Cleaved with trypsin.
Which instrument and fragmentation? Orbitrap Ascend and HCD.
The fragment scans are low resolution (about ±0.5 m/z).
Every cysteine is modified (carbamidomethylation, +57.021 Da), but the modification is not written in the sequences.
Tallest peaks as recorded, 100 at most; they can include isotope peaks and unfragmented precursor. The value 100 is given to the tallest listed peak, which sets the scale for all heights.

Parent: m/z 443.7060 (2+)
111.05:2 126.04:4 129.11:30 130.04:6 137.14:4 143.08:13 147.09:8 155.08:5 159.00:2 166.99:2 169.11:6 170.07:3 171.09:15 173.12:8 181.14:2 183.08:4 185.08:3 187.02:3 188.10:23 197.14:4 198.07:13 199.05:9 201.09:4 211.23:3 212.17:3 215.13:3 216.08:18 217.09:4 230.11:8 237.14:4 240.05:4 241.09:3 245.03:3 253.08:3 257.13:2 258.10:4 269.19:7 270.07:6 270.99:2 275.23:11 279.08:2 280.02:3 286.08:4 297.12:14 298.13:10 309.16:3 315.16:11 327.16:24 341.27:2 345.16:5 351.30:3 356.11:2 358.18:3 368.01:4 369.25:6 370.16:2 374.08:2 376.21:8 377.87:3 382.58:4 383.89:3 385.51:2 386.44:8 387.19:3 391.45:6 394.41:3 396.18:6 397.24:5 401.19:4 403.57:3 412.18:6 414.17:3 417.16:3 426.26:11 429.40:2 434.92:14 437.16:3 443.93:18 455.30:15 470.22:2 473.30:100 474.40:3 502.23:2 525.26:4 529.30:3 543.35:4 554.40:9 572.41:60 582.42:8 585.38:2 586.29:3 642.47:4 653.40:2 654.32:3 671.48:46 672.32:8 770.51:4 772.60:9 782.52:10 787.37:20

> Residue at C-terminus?
Lysine, i.e. K.

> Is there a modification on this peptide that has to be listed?
Yes, the peptide carries a heavy SILAC label on K7.

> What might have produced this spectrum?
#1 VDEEQMK(+8) (0.99)

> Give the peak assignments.
b4 at 473.30 | y6 at 787.37 | b4-H2O at 455.30 | precursor-H2O++ at 434.92 | y1 at 155.08 | y4 at 543.35 | y2 at 286.08 | b2-H2O at 197.14 | y4-H2O at 525.26 | y3 at 414.17 | a2 at 187.02 | b4 M+1 at 474.40 | b2 at 215.13 | y5-H2O at 654.32

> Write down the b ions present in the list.
b2 and b4.

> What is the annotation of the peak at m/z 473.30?
m/z 473.30 corresponds to b4, i.e. the first 4 residues (VDEE), charge 1+.

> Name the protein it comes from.
X-ray repair cross-complementing protein 5 (XRCC5, P13010), residues 326 to 332.